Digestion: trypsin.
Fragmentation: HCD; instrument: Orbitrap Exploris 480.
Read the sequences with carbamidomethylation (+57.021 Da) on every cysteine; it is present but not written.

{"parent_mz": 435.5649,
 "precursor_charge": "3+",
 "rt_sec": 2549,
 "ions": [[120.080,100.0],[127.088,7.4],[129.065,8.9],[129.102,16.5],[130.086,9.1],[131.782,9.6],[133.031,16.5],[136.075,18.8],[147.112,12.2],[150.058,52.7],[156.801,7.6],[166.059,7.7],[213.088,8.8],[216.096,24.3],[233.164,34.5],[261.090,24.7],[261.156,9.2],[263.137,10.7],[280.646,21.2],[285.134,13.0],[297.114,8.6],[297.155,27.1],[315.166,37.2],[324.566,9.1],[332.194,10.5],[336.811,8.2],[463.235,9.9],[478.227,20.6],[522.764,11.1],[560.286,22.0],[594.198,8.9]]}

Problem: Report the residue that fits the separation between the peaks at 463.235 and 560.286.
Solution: The distance between the peaks is 97.051, which fits the residue mass of proline (P), 97.053.

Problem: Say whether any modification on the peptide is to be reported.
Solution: Nope.

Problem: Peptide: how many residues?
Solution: Residue count: 11.

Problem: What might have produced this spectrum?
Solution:
  FLFHSLPMANK [0.99]

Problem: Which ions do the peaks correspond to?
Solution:
m/z 120.08: imm(F)
m/z 129.10: y1-H2O
m/z 130.09: y1-NH3
m/z 147.11: y1
m/z 233.16: a2
m/z 261.16: b2
m/z 280.65: y5++
m/z 285.13: FH internal
m/z 315.17: y3-NH3
m/z 332.19: y3
m/z 463.24: y4
m/z 522.76: b9++
m/z 560.29: y5

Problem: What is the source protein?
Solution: Bromo domain-containing protein (swsn-9, Q17581), residues 255 to 265.

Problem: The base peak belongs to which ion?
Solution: For m/z 120.080, the assignment is imm(F): the immonium ion of phenylalanine.

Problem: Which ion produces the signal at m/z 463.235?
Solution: What appears at m/z 463.235 is y4, namely the last 4 residues (MANK), charge 1+.